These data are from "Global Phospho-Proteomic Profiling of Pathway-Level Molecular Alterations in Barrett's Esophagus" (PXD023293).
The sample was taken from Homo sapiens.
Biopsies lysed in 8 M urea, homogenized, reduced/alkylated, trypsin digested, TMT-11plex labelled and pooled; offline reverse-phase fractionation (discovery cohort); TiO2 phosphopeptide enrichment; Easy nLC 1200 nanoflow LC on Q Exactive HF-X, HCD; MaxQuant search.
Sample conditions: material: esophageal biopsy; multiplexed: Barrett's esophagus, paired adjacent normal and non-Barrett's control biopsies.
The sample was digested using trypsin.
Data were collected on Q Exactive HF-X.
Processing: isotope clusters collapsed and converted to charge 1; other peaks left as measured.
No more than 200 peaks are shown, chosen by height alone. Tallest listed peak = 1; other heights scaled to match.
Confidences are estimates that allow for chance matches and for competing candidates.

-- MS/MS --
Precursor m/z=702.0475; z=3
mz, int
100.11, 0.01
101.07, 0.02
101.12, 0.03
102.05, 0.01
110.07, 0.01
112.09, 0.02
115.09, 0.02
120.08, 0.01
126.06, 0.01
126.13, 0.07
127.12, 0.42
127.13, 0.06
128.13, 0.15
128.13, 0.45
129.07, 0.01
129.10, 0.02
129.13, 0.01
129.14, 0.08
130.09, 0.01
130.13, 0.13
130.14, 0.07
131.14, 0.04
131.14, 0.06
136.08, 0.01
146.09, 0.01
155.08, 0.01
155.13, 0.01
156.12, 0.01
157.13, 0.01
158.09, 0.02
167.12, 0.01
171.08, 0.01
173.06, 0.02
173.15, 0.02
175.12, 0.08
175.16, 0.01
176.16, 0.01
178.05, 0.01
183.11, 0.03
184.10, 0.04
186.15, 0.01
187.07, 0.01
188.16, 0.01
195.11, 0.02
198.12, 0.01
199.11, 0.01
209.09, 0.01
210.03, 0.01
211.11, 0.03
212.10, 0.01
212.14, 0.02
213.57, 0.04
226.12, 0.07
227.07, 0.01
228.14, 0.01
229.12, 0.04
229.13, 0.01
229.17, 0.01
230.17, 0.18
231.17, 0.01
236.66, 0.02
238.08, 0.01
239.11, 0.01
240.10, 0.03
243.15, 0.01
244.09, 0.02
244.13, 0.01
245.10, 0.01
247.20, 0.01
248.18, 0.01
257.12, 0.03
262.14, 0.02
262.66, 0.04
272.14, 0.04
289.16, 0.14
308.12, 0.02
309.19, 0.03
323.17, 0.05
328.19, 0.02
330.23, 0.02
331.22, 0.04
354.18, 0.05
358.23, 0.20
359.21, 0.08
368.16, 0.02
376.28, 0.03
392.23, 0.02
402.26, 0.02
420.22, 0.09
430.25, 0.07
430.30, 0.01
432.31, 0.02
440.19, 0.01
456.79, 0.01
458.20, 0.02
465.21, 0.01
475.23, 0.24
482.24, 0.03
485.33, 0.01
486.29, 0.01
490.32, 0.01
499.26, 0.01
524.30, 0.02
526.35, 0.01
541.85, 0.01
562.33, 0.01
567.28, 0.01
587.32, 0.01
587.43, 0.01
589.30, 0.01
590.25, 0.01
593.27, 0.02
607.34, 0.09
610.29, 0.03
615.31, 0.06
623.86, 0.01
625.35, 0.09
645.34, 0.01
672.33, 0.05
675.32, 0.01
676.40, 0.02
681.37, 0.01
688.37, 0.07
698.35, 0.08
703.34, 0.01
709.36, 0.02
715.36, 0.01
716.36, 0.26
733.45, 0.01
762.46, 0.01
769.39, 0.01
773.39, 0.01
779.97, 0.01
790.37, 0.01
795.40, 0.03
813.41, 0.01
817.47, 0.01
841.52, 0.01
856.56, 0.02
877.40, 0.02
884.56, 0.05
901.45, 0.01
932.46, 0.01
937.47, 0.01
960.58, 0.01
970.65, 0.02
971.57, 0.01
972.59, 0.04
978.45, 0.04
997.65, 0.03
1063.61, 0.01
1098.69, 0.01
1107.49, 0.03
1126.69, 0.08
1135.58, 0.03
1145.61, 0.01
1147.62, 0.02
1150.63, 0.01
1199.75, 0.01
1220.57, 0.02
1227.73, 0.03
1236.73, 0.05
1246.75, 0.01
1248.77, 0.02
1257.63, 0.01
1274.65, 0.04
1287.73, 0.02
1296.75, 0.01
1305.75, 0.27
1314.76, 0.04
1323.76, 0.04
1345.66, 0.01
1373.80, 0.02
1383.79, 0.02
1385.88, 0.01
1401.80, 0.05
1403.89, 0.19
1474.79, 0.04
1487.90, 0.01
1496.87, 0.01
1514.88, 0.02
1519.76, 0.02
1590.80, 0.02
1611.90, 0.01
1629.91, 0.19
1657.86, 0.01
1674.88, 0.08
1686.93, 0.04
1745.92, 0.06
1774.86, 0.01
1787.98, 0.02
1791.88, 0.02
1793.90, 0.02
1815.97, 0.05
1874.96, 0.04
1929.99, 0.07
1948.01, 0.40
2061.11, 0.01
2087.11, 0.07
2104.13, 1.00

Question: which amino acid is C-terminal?
Arginine, i.e. R.

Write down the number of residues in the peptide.
15 residues in total.

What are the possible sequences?
1) (tmt)-EAPK(tmt)IETSSLDGENR	0.99

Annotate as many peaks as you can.
- y(1), 175.12
- y(2), 289.16
- y(4), 475.23
- y(5), 590.25
- y(7), 790.37
- y(8), 877.40
- y(9), 978.45
- y(10), 1107.49
- y(11), 1220.57
- y(13), 1674.88
- y(14), 1745.92
- b(1), 359.21
- b(2), 430.25
- b(4), 884.56
- b(5), 997.65
- b(6), 1126.69
- b(7), 1227.73
- b(8), 1314.76
- b(9), 1401.80
- b(10), 1514.88
- b(11), 1629.91
- b(12), 1686.93
- b(13), 1815.97
- y(1)-NH3, 158.09
- y(2)-NH3, 272.14
- y(4)-NH3, 458.20
- y(13)-NH3, 1657.86
- b(5)-H2O++, 490.32
- b(8)-H2O, 1296.75
- b(9)-H2O, 1383.79
- b(10)-H2O, 1496.87
- b(11)-H2O, 1611.90
- a(1), 331.22
- a(2), 402.26
- a(4), 856.56
- a(6), 1098.69
- a(7), 1199.75
- a(9), 1373.80
- a(13), 1787.98
- prec, 2104.13
- int APK(tmt), 526.35
- immonium E, 102.05
- immonium R-NH3, 112.09
- whole tag, 230.17
- reporter, 126.13
- reporter, 127.12
- reporter, 127.13
- reporter, 128.13
- reporter, 128.13
- reporter, 129.13
- reporter, 129.14
- reporter, 130.13
- reporter, 130.14
- reporter, 131.14
- reporter, 131.14
- whole tag 13C, 231.17

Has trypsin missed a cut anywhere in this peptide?
1 skipped, after K4.

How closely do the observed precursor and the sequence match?
m/z (calc) = 702.0477; error = -0.3 ppm.

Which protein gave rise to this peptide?
Nidogen-2 (NID2, Q14112), residues 1251 to 1265.